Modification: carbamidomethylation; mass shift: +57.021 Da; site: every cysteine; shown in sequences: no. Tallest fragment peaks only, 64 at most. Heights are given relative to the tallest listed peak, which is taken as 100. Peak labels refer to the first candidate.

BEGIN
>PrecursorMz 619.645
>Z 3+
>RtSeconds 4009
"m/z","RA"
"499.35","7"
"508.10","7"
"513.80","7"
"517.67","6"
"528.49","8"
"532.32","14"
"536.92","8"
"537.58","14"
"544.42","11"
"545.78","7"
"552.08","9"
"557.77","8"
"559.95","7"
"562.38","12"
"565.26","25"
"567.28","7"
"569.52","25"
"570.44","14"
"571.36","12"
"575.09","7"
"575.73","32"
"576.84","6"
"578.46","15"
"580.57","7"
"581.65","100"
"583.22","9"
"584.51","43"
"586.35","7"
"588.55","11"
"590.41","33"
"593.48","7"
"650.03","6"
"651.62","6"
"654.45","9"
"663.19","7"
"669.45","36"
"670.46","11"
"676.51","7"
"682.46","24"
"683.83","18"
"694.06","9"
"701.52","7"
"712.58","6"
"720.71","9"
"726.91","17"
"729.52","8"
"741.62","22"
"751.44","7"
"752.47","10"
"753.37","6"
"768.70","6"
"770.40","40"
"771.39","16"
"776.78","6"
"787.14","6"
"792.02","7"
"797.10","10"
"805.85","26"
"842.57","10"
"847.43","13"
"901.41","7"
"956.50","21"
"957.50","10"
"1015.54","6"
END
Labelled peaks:
- 532.32: y6
- 544.42: b9++
- 569.52: b5
- 581.65: y16+++
- 588.55: y11++
- 590.41: b16+++
- 654.45: a6 or b11-H2O++
- 669.45: y7
- 670.46: y7 iso1
- 682.46: b6
- 701.52: y13++
- 741.62: b12++
- 770.40: y8
- 771.39: y8 iso1
- 842.57: b7
- 901.41: y9
- 956.50: b8
- 957.50: b8 iso1
- 1015.54: y10
Match: DARLLLCNMTHRGATGA
Reliability: 0.99
Modifications: only the fixed ones | Chemical formula: C75H129N27O24S2 | Cleavages seen: 11 of 16 | Protein match: Glutamate synthase [NADH] (glt1, Q9C102) | Location: 88-104 | Residues whose order the peaks leave open: A2-L4, G13-G16

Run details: Taxon: Schizosaccharomyces pombe OY26. Sample conditions: strain: oy26; material: whole cell lysate; extract: in-gel digest with AspN. Cleaved with Asp-N. Instrument: LTQ Orbitrap Elite, CID. Fragment masses are of low resolution, good to about 0.5 m/z.